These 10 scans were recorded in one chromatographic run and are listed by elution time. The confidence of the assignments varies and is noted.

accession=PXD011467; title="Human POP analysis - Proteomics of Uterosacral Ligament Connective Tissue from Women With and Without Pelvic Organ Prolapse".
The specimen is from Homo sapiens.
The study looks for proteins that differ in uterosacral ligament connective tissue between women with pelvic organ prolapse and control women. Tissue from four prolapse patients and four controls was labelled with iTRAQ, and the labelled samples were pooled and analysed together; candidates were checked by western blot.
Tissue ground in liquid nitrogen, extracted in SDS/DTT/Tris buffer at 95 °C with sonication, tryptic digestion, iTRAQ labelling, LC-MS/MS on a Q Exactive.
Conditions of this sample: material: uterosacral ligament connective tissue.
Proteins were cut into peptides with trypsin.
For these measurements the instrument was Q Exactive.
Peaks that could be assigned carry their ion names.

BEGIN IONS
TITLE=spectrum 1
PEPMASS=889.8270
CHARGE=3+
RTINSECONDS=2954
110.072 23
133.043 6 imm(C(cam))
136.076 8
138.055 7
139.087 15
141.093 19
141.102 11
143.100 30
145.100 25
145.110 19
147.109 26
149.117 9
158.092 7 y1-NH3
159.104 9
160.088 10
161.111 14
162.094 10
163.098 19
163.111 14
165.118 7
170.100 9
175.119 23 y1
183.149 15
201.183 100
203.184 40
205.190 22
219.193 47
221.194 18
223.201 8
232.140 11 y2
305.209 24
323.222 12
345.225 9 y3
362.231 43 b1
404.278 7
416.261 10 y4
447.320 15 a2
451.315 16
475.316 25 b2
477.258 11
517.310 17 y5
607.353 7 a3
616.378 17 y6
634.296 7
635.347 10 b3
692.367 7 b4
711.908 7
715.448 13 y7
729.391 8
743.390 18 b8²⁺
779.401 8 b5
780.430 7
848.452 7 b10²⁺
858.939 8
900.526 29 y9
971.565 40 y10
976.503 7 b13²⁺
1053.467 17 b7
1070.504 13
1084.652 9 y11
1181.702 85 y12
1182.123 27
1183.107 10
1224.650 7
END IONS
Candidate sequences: {"(+304.21)-GLC(+57.02)GSC(+57.02)NK(+304.21)PIAGQVVTALGR picked at isotope +1": "99%"}
PTMs: an iTRAQ 8-plex tag on the N-terminus, carbamidomethylation on C3, carbamidomethylation on C6 and an iTRAQ 8-plex tag on K8; Calculated monoisotopic mass: 2665.4617 Da; Share of listed intensity explained: 39%; Backbone bonds with an ion: 17 of 19; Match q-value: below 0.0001; From protein: Transforming growth factor beta-1-induced transcript 1 protein (TGFB1I1, O43294)

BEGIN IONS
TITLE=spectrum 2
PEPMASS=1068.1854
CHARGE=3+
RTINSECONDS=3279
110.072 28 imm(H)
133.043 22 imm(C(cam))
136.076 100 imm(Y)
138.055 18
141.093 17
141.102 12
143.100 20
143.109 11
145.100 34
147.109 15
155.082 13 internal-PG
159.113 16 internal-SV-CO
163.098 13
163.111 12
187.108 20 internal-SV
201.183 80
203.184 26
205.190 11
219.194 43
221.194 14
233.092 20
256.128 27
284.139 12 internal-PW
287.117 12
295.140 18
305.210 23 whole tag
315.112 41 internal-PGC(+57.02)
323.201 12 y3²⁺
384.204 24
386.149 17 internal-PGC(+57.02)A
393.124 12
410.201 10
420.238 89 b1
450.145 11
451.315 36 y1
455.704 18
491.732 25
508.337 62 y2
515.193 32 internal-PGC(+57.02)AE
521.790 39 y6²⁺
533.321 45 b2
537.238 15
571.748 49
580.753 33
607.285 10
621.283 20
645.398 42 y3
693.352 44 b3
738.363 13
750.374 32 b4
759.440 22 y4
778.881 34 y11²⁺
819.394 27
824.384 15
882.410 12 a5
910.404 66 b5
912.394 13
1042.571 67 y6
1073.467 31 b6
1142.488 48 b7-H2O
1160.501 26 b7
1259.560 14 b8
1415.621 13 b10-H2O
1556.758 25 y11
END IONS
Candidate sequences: {"(+304.21)-DLC(+57.02)GC(+57.02)YSVSSVLPGC(+57.02)AEPWNHGK(+304.21) picked at isotope +1": "99%"}
PTMs: an iTRAQ 8-plex tag on the N-terminus, carbamidomethylation on C3, carbamidomethylation on C5, carbamidomethylation on C15 and an iTRAQ 8-plex tag on K23; Calculated monoisotopic mass: 3200.5303 Da; Share of listed intensity explained: 61%; Backbone bonds with an ion: 14 of 22; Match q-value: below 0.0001; From protein: Immunoglobulin heavy constant alpha 1 (IGHA1, P01876)

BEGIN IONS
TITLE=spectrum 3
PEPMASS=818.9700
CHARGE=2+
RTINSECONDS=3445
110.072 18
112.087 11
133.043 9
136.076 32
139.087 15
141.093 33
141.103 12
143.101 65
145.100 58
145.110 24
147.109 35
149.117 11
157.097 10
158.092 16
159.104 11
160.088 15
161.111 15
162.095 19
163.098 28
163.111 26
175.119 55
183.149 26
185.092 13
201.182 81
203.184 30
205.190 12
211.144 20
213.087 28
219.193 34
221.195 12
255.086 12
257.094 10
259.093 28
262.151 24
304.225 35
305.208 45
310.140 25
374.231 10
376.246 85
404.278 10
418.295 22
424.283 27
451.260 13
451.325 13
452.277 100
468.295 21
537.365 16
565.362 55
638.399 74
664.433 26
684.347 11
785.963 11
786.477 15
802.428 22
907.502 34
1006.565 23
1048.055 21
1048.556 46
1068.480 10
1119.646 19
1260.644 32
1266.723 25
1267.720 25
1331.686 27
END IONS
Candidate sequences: no reliable match

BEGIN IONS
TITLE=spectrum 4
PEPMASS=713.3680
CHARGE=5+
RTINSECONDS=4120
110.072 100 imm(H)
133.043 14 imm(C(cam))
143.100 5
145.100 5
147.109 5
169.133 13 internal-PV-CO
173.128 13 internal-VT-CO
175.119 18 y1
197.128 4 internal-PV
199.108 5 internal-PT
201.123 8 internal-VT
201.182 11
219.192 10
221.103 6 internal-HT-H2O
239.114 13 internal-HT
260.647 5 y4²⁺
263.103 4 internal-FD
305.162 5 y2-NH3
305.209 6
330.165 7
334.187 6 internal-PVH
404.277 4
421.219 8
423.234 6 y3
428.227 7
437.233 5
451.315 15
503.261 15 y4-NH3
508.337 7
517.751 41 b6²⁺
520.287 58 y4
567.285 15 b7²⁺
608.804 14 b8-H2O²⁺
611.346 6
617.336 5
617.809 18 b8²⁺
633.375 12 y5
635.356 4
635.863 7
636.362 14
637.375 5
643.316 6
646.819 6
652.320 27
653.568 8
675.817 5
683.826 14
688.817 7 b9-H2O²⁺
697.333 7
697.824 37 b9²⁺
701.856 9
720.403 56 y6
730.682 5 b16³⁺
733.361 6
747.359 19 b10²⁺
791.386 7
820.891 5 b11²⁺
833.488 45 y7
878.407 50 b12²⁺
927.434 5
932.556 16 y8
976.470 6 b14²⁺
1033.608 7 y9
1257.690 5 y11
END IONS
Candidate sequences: {"(+304.21)-SC(+57.02)RPNDVTC(+57.02)VFDPVHTISHTVISLPTFR picked at isotope +3": "99%"}
PTMs: an iTRAQ 8-plex tag on the N-terminus, carbamidomethylation on C2 and carbamidomethylation on C9; Calculated monoisotopic mass: 3558.8018 Da; Share of listed intensity explained: 73%; Backbone bonds with an ion: 18 of 27; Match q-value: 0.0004; From protein: Fibulin-1 (FBLN1, P23142)

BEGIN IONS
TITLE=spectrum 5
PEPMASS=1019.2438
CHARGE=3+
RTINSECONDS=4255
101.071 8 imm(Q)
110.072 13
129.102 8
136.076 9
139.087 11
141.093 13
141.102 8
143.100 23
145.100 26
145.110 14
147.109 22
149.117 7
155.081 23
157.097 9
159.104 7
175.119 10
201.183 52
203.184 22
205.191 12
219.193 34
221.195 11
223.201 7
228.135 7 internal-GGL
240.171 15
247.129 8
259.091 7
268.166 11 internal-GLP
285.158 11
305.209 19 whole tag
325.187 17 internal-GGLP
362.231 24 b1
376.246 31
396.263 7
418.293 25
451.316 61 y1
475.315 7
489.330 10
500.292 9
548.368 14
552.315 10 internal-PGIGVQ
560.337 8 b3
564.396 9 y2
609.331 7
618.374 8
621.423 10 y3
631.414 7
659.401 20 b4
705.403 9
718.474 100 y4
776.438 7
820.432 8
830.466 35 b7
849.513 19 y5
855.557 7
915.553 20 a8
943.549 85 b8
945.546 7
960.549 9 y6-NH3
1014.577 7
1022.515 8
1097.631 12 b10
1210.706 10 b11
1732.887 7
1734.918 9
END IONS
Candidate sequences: {"(+304.21)-GPTVGGGLPGIGVQGLEGNLQMPGIK(+304.21) picked at isotope +1": "85%", "something unlisted": "15%"}
PTMs: an iTRAQ 8-plex tag on the N-terminus and an iTRAQ 8-plex tag on K26; Calculated monoisotopic mass: 3053.7157 Da; Share of listed intensity explained: 46%; Backbone bonds with an ion: 12 of 25; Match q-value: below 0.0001; From protein: Neuroblast differentiation-associated protein AHNAK (AHNAK, Q09666)

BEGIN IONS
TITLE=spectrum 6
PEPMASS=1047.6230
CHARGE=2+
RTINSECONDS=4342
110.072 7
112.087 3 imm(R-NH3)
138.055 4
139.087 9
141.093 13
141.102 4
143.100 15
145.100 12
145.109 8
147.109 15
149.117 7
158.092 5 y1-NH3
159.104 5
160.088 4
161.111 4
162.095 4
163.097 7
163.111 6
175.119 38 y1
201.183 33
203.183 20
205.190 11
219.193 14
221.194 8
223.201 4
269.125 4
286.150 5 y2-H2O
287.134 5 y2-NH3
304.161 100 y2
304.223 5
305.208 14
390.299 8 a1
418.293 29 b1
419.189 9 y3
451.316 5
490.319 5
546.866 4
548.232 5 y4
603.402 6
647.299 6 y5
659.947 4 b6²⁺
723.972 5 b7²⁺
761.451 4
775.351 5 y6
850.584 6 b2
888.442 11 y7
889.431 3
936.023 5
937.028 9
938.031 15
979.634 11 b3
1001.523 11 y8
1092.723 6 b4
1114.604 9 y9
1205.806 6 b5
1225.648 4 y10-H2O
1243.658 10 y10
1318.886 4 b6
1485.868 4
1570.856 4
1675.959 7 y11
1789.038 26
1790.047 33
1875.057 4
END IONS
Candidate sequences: {"(+304.21)-LK(+304.21)EILLQVEDER picked at isotope +1": "99%"}
PTMs: an iTRAQ 8-plex tag on the N-terminus and an iTRAQ 8-plex tag on K2; Calculated monoisotopic mass: 2092.2353 Da; Share of listed intensity explained: 46%; Backbone bonds with an ion: 11 of 11; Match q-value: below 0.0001; From protein: Myosin-11 (MYH11, P35749)

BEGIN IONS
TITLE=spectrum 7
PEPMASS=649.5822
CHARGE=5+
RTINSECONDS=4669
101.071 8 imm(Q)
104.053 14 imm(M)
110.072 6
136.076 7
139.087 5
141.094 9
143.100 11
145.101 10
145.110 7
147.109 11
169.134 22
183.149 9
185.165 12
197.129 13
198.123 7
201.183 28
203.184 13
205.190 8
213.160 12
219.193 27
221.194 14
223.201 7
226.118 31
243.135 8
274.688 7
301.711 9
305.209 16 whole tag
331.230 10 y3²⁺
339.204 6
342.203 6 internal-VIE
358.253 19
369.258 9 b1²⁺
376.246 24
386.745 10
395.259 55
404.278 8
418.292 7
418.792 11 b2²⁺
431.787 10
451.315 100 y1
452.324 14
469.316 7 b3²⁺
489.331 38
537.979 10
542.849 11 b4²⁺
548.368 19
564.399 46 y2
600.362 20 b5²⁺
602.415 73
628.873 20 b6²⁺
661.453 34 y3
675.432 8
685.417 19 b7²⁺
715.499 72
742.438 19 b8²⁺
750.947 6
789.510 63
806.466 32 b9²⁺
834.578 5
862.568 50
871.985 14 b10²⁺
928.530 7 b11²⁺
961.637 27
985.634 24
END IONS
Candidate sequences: {"(+304.21)-K(+304.21)VTFN(+0.98)GLNQMIVIELGTNPLK(+304.21) picked at isotope +1": "40%", "something unlisted": "60%"}

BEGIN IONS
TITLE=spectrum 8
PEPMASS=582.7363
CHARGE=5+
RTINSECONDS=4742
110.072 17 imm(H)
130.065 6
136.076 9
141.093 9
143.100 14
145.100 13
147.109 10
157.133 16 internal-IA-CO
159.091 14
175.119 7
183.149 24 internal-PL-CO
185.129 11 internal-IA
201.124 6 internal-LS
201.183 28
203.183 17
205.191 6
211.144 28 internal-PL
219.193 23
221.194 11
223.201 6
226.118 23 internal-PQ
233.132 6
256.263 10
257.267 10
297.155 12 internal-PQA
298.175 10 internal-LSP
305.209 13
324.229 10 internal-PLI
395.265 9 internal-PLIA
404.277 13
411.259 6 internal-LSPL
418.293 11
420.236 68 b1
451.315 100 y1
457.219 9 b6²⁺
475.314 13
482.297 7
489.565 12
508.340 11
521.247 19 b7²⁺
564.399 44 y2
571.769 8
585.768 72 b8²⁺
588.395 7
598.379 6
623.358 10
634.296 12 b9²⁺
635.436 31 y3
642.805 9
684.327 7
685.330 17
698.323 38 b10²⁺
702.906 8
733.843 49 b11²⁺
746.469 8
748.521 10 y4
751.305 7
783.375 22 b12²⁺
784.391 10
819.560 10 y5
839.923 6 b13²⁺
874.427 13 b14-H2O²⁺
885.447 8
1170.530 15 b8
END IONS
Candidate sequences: {"(+304.21)-DPSGHDQEPQAVLSPLIAIALK(+304.21) picked at isotope +2": "99%"}
PTMs: an iTRAQ 8-plex tag on the N-terminus and an iTRAQ 8-plex tag on K22; Calculated monoisotopic mass: 2906.6327 Da; Share of listed intensity explained: 64%; Backbone bonds with an ion: 14 of 21; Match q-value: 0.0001; From protein: Phosphoglucomutase-like protein 5 (PGM5, Q15124)

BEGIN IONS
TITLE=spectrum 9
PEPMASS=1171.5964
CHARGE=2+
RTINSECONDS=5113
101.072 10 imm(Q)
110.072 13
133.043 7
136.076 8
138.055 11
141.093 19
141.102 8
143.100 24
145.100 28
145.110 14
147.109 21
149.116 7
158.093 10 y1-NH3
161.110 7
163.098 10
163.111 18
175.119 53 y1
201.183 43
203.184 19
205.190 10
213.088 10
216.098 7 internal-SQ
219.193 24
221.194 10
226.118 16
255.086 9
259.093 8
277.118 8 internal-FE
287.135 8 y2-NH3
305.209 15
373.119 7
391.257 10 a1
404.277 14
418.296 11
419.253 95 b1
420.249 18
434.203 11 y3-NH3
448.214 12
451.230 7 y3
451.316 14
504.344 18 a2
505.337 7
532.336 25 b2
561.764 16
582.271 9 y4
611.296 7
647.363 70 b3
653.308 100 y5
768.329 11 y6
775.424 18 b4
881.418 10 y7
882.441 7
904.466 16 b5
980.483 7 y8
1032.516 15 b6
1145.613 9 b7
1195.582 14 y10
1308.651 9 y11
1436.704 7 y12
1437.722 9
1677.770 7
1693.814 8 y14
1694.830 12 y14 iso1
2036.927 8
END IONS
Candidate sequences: {"(+304.21)-NLDQEQLSQVLDAMFER picked at isotope +2": "99%"}
PTMs: an iTRAQ 8-plex tag on the N-terminus; Calculated monoisotopic mass: 2339.1734 Da; Share of listed intensity explained: 54%; Backbone bonds with an ion: 14 of 16; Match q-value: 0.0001; From protein: cAMP-dependent protein kinase type II-alpha regulatory subunit (PRKAR2A, P13861)

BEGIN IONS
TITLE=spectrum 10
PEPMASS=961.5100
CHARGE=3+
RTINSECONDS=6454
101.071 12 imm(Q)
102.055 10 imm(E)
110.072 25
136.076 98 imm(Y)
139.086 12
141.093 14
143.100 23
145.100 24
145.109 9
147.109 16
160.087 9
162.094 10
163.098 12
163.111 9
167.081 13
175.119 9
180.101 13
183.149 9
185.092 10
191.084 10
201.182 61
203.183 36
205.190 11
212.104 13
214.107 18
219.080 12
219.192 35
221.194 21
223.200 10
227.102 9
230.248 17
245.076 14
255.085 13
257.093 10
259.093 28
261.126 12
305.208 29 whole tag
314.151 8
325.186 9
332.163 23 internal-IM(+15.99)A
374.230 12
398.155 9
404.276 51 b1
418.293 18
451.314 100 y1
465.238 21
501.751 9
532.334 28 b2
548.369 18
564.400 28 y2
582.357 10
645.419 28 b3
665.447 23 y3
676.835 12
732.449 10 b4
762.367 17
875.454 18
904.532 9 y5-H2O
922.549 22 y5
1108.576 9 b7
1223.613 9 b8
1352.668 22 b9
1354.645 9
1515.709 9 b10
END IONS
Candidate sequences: {"(+304.21)-VQLSNDFDEYIM(+15.99)AIEQTIK(+304.21) picked at isotope +1": "99%"}
PTMs: an iTRAQ 8-plex tag on the N-terminus, oxidation on M12 and an iTRAQ 8-plex tag on K19; Calculated monoisotopic mass: 2880.5040 Da; Share of listed intensity explained: 42%; Backbone bonds with an ion: 12 of 18; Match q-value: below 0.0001; From protein: Complement C3 (C3, P01024)